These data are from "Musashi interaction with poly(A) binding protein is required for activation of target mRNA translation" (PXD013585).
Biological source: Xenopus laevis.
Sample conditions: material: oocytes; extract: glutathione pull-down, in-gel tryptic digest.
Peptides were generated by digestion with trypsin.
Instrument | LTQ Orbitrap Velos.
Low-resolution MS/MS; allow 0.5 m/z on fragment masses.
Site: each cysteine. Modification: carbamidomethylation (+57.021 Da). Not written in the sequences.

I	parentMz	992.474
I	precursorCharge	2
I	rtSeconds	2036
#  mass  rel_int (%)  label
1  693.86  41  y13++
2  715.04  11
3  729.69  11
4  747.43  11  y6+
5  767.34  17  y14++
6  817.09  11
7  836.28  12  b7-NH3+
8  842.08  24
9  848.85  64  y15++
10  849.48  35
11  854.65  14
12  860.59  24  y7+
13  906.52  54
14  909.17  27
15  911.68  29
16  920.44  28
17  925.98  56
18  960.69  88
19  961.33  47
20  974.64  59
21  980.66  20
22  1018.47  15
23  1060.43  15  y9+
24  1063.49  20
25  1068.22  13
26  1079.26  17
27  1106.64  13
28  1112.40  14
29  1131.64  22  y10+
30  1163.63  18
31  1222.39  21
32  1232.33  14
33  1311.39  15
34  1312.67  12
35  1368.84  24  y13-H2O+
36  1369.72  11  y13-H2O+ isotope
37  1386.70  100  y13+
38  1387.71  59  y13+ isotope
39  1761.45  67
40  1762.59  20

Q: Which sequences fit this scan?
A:
- [Acetyl]-MNYM[Oxidation]PGTASLIEDIDKK (prob. 0.98)

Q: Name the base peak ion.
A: The identity of the m/z 1386.70 peak is y13+: the last 13 residues (PGTASLIEDIDKK), charge 1+.